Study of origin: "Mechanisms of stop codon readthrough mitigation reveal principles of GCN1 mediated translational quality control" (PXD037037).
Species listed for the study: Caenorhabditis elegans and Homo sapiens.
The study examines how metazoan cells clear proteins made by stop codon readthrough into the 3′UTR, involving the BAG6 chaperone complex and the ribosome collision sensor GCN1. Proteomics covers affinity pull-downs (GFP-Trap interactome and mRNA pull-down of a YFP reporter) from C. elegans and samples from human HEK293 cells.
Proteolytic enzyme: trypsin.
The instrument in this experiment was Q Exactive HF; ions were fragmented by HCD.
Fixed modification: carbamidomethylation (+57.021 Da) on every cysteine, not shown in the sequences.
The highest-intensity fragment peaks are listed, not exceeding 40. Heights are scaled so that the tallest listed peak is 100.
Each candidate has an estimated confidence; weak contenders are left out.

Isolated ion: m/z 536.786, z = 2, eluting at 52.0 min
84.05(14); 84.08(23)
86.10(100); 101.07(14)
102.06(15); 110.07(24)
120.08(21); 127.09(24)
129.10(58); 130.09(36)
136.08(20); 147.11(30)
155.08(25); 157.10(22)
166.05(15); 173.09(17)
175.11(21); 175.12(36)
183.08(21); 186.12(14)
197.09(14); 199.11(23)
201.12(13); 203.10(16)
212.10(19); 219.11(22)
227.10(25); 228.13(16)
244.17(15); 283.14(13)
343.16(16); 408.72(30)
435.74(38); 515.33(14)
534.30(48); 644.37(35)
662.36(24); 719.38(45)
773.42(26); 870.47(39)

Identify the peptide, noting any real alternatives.
TTPEEVIQR (0.99)

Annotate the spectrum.
immonium E-H2O at 84.05, immonium L/I at 86.10, immonium Q at 101.07, immonium E at 102.06, a2+ at 175.11, y1+ at 175.12, b2+ at 203.10, y7++ at 435.74, y4+ at 515.33, y5+ at 644.37, y6+ at 773.42, y7+ at 870.47

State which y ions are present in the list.
y1, y4, y5, y6 and y7.

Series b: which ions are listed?
b2.

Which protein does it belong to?
Delta(9)-fatty-acid desaturase fat-5 (fat-5, G5ED44, Caenorhabditis elegans), residues 306 to 314.